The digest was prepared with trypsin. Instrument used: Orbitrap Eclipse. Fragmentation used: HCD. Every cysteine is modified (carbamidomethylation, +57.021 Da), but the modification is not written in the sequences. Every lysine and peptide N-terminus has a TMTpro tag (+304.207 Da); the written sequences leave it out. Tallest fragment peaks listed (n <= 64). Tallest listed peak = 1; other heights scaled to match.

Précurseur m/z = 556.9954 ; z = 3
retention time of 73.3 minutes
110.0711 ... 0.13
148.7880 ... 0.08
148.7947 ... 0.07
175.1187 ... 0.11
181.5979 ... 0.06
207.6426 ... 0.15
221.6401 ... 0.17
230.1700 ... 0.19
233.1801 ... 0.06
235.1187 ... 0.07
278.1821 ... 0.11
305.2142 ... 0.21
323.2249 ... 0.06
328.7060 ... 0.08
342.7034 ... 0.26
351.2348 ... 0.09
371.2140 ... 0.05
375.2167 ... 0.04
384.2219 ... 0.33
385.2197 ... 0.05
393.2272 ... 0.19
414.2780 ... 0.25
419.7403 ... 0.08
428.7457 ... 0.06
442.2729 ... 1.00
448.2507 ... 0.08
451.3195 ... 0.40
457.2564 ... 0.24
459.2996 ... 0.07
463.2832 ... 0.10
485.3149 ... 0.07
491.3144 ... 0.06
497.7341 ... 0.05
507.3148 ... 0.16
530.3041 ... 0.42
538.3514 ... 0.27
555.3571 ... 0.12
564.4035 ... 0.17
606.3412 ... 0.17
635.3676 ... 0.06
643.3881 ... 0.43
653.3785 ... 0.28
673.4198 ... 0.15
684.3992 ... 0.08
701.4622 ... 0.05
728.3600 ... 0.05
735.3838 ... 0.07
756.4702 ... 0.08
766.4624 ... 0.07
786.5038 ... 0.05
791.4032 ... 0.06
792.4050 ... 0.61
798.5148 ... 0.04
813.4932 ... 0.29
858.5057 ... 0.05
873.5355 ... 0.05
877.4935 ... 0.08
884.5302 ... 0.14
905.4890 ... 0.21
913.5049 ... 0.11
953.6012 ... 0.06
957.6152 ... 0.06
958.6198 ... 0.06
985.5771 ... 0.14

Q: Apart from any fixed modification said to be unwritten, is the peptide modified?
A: No reportable modification.

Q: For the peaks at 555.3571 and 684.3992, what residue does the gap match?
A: A difference of 129.0421 is observed; it matches glutamate (E), residue mass 129.0426.

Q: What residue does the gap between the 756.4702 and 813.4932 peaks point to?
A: The spacing comes out at 57.0230. That corresponds to glycine (G), residue mass 57.0215.

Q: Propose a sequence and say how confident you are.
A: HLETAGILGANIR, 99%

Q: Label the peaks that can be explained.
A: y(1)+ = 175.1187; y(5)+ = 530.3041; y(6)+ = 643.3881; y(7)+ = 756.4702; y(8)+ = 813.4932; y(9)+ = 884.5302; y(10)+ = 985.5771; b(1)+ = 442.2729; b(1)++ = 221.6401; b(2)+ = 555.3571; b(2)++ = 278.1821; b(3)+ = 684.3992; b(3)++ = 342.7034; b(4)++ = 393.2272; b(5)++ = 428.7457; b(6)+ = 913.5049; b(6)++ = 457.2564; y(3)-NH3+ = 385.2197; b(4)-H2O++ = 384.2219; b(5)-H2O++ = 419.7403; b(6)-H2O++ = 448.2507; a(1)+ = 414.2780; H immonium = 110.0711; cleaved tag = 305.2142
Likely also present: SVDEGLLDSK (3+), giving y(1)+ = 451.3195; b(2)+ = 491.3144; y(2)+ = 538.3514; b(3)+ = 606.3412; y(3)+ = 653.3785; b(4)+ = 735.3838; y(4)+ = 766.4624; b(5)+ = 792.4050; b(6)+ = 905.4890